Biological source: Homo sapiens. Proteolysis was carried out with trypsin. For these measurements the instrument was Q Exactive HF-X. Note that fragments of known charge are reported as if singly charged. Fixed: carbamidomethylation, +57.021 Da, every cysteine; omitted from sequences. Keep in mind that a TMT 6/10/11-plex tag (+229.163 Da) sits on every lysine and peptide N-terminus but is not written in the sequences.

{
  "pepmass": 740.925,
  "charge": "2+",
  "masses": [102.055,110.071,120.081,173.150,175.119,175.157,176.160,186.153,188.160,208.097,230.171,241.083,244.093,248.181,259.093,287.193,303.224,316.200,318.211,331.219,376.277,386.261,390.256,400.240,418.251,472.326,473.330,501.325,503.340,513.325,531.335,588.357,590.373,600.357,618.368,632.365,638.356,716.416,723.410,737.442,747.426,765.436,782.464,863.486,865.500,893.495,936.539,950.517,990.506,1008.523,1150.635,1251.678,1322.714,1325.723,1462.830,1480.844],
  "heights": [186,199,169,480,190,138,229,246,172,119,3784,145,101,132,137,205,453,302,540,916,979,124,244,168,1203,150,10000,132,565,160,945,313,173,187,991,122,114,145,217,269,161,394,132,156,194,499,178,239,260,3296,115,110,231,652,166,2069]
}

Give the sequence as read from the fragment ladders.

A neutral mass of 1479.835 Da follows from the precursor at m/z 740.925 with charge 2+.

y-ion ladder, read starting at the C-terminus, from H2O plus a proton (19.018):
y1 376.277: +357.259 = K(+229.16)
y2 473.330: +97.053 = P
y3 588.357: +115.027 = D
y4 716.416: +128.059 = Q
y5 863.486: +147.070 = F
y6 950.517: +87.031 = S
y8 1150.635: +200.118 = a gap consistent with L/I + S, or T + V
From: last y ion; to: whole peptide (MH+); difference: 330.21 = T with the terminal +229.16

The b series is read from the N-terminus and starts from a proton (1.007):
b1 331.219: +330.212 = T with the terminal +229.16
b2 418.251: +87.032 = S
b3 531.335: +113.084 = L/I
b4 618.368: +87.033 = S
b5 765.436: +147.068 = F
b6 893.495: +128.059 = Q
b7 1008.523: +115.028 = D
From the last b ion up to MH+ less water: 454.31 = a gap consistent with K(+229.16) + P

Result: TSLSFQDPK, 1479.834 Da (calculated). The mass differences alone cannot distinguish L from I.

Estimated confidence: high, 99%
Matched peaks: y1 376.277 | y2 473.330 | y3 588.357 | y4 716.416 | y5 863.486 | y6 950.517 | y8 1150.635 | b1 331.219 | b2 418.251 | b3 531.335 | b4 618.368 | b5 765.436 | b6 893.495 | b7 1008.523 | b2-H2O 400.240 | b3-H2O 513.325 | b4-H2O 600.357 | b5-H2O 747.426 | b7-H2O 990.506 | a1 303.224 | a2 390.256 | a3 503.340 | a4 590.373 | a5 737.442 | a6 865.500 | precursor 1480.844 | internal QD 244.093 | F immonium 120.081 | tag ion 230.171